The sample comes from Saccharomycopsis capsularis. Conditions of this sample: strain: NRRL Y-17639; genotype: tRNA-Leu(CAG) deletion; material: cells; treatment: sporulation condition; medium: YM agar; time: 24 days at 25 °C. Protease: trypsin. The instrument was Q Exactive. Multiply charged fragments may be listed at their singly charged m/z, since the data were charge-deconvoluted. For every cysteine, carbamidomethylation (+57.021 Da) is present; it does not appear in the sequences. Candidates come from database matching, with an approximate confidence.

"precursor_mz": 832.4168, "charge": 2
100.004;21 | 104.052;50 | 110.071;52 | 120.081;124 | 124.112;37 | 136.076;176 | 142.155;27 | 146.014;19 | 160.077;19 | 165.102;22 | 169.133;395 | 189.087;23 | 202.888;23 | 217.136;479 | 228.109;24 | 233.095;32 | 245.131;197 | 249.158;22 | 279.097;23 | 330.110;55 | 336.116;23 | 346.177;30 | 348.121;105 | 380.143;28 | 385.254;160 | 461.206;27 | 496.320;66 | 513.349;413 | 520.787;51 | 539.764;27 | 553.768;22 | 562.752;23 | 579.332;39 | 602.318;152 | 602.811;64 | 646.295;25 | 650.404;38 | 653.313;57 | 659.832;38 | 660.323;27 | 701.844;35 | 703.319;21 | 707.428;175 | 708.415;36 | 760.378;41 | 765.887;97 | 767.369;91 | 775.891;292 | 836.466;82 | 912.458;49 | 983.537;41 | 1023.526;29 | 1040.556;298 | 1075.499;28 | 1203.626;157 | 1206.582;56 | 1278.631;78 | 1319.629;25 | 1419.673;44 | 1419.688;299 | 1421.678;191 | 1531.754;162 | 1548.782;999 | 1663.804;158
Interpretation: IMTDYGFEGHPLRK - 99%
Modifications: none
Intensity explained: 50%
Backbone bonds with an ion: 9 of 13
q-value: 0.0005
Source protein: NADH:ubiquinone oxidoreductase 30kDa subunit domain-containing protein (DASC09_026890, A0AAV5QKX6)
Order not shown by the fragments: I1-M2, P11-K14
Identified fragments: 104.052 immonium M, 110.071 immonium H, 120.081 immonium F, 136.076 immonium Y, 217.136 a2+, 233.095 internal MT, 245.131 b2+, 279.097 internal DY, 330.110 internal MTD-H2O, 336.116 internal DYG, 346.177 b3+, 348.121 internal MTD, 380.143 internal TDY, 461.206 b4+, 496.320 y4-NH3+, 513.349 y4+, 520.787 y9++, 602.318 y10++, 650.404 y5+, 659.832 y11++, 701.844 y12-NH3++, 707.428 y6+, 767.369 y13-NH3++, 836.466 y7+, 983.537 y8+, 1023.526 y9-NH3+, 1040.556 y9+, 1203.626 y10+, 1419.688 y12+